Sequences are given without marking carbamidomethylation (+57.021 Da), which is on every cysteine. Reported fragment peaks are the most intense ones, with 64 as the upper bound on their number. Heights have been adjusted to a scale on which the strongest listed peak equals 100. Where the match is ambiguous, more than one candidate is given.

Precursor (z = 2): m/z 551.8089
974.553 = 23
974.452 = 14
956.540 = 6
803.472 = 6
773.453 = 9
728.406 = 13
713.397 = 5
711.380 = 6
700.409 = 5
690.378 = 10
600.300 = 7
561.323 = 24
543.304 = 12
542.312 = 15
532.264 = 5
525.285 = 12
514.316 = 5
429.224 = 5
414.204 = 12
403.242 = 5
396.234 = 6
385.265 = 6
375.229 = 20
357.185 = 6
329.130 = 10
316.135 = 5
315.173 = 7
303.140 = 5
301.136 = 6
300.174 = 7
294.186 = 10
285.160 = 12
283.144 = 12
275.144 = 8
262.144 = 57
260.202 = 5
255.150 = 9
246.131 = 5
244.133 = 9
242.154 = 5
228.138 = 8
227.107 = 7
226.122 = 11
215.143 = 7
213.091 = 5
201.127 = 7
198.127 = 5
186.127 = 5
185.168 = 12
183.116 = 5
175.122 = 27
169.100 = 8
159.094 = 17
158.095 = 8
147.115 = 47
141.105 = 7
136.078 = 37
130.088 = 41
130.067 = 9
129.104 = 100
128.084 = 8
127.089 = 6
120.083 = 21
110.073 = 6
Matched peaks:
ion	m/z
y1	147.115
y2	262.144
y3	375.229
y7	974.553
b4	542.312
y1-18	129.104
y1-17	130.088
y2-18	244.133
y7-18	956.540
b4-17	525.285
a4	514.316
prec-17^2	543.304
imm W	159.094
Ranking:
1) QRKQ(deam)WLDK (confidence 0.80)
2) Q(deam)RKQWLDK (confidence 0.10)
Too few site-determining ions to place the modification firmly.

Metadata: The sample derives from Homo sapiens. Sample details: clinical group: histologically normal; time: adult; material: colon; extract: SDS-PAGE gel protein fractionation; method: gel fractionation, LTQ Orbitrap Elite; fraction: 21. Fragmentation type: HCD.